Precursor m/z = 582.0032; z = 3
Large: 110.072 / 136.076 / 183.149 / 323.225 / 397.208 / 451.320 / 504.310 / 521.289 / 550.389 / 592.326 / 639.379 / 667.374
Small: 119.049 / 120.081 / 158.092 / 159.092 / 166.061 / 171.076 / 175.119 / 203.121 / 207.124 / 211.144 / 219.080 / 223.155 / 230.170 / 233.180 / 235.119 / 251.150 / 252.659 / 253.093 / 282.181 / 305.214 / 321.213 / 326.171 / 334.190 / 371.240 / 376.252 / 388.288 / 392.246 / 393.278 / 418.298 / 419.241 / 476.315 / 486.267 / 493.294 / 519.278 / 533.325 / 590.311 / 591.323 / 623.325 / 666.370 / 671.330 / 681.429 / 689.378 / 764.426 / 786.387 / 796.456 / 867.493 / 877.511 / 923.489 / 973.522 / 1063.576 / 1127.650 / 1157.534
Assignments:
136.076 → immonium Y
183.149 → int(PI-CO)
211.144 → int(PI)
282.181 → int(PIA)
305.214 → tag ion
376.252 → b1
397.208 → int(PIAD)
451.320 → y1
476.315 → a2
504.310 → b2
550.389 → y2
639.379 → a3
667.374 → b3
681.429 → y3
764.426 → b4
796.456 → y4
867.493 → y5
877.511 → b5
1063.576 → b7
Candidates:
1) [TMTpro]-AQYPIADMVK[TMTpro], 99%
PTMs: a TMTpro tag on the N-terminus and a TMTpro tag on K10
Matched intensity: 61%
Cleavages seen: 9 of 9
Neutral mass: 1742.988 Da

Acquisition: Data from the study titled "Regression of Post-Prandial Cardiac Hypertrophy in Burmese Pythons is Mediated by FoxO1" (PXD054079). Sample from Python bivittatus. Recorded for this sample: material: heart ventricle tissue; mixed: pooled feeding timepoints (TMT multiplex). The peptides result from digestion with trypsin. For these measurements the instrument was Q Exactive HF-X. These are deconvoluted peaks, so an ion of higher charge, the precursor included, can appear at its 1+ m/z.